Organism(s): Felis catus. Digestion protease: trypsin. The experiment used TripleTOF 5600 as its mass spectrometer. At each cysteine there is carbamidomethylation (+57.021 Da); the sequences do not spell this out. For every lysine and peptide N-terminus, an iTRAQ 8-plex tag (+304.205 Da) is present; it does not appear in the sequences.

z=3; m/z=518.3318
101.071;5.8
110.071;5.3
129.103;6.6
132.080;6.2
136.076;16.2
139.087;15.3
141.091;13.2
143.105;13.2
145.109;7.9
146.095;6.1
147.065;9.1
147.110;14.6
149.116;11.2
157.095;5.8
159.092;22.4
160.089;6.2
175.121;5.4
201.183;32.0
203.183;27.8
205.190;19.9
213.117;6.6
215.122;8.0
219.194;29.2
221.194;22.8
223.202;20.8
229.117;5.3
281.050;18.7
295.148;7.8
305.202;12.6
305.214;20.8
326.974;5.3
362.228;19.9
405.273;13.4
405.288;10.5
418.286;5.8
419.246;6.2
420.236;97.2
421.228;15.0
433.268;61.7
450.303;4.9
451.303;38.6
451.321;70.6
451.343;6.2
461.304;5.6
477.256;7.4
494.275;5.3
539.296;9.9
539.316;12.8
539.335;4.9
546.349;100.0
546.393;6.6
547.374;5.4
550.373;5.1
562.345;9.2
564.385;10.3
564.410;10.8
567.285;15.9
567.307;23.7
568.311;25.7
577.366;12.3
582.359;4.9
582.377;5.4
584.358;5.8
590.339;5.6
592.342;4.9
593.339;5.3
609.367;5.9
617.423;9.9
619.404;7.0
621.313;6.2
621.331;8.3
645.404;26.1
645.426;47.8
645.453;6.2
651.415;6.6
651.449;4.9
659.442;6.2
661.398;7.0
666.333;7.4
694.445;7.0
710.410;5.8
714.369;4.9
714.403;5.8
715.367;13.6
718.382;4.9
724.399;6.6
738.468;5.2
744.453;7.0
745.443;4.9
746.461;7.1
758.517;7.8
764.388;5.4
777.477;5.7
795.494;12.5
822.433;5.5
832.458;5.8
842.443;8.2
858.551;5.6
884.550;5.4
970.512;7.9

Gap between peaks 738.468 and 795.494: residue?
The residue mass of glycine (G) is 57.021, which matches the gap of 57.026.

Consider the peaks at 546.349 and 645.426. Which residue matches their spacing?
Gap 99.077: valine (V), residue mass 99.068.

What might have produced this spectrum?
GALVLGSSLK 99%

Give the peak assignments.
451.321 y1, 564.410 y2, 738.468 y4, 795.494 y5, 362.228 b1, 433.268 b2, 546.349 b3, 645.426 b4, 758.517 b5, 546.393 y2-H2O, 547.374 y2-NH3, 777.477 y5-H2O, 884.550 b7-H2O, 405.273 a2, 305.214 whole tag

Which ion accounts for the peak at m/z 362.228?
Ion: b1. m/z: 362.228. Corresponds to the first residue (G), charge 1+.

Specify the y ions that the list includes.
y1, y2, y4 and y5.

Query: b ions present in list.
b1, b2, b3, b4 and b5.